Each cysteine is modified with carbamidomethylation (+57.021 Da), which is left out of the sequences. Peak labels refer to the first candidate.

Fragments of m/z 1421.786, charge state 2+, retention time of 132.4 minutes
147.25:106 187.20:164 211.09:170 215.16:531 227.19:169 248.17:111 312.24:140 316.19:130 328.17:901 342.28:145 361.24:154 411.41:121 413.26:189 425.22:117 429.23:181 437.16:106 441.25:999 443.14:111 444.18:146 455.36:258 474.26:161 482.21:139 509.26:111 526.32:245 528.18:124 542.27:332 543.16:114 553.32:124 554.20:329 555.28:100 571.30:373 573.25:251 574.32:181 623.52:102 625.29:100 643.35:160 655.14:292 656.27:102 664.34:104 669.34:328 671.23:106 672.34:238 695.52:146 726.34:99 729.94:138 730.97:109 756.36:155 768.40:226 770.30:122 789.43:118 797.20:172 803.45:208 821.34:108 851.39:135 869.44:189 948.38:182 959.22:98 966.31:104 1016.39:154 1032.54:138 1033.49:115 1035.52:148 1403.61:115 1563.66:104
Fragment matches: 187.20: a2, 215.16: b2, 248.17: y2, 328.17: b3, 361.24: y3, 413.26: a4, 441.25: b4, 474.26: y4, 526.32: a5, 553.32: y5-H2O, 554.20: b5, 555.28: b5 iso1, 571.30: y5, 669.34: b6, 672.34: y6, 768.40: b7, 803.45: y7, 851.39: b8-H2O, 869.44: b8, 1016.39: y10, 1563.66: y15
Candidate sequences:
  DVLLLDVTPLSLGIETM[Oxidation]GGVMTPLITK, 98%
Chemical formula: C127H220N28O40S2 | Calculated mass: 2841.5483 Da | Explained intensity: 49% | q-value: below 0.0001 | Residues the ladder does not order: D1-V2, P9-L12, G13-M17, G18-V20, T26-K27

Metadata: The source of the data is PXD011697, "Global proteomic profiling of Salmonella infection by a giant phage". Source organism: Salmonella phage SPN3US. Cleaved with trypsin. Source instrument: Orbitrap Fusion Lumos. Fragments were measured at unit resolution, so match them within 0.5 m/z.